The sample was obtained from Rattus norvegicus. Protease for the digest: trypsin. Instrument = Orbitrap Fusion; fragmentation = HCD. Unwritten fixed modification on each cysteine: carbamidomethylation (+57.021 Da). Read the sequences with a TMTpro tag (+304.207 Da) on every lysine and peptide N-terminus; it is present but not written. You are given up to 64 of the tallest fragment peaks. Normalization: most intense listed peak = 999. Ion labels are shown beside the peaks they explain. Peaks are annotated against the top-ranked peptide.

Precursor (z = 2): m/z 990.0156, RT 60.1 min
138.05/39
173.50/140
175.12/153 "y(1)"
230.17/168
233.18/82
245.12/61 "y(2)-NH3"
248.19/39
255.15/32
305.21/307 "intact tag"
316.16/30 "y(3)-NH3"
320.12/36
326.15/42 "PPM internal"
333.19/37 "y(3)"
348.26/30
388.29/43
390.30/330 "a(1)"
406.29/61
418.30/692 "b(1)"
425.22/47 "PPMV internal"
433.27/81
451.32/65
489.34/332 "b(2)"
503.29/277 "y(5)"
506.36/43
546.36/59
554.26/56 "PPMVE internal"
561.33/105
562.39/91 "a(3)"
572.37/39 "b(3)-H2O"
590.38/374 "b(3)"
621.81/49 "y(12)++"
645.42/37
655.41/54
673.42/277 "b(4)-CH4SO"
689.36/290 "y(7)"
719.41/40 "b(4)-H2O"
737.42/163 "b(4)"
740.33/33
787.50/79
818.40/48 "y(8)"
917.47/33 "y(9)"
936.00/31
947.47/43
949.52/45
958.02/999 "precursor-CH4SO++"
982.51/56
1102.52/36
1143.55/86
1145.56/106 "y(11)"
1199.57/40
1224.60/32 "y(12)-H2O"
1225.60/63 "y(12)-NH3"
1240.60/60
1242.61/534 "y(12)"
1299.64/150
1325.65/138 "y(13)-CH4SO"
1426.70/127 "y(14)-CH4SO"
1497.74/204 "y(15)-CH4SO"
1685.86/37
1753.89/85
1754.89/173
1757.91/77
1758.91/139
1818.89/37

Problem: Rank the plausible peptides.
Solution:
* LATM[+15.9949]PPMVEGEGLASR (firm, 99%)

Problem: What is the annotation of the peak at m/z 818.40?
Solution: The ion y(8) accounts for m/z 818.40: the last 8 residues (EGEGLASR), charge 1+.

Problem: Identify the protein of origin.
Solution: Ankyrin 2 (Ank2, F1M5N3), residues 1010 to 1025; it is shared, with other genes numbering 1.

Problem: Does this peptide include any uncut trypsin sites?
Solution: No missed cleavages.

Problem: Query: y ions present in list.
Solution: y1, y3, y5, y7, y8, y9, y11 and y12.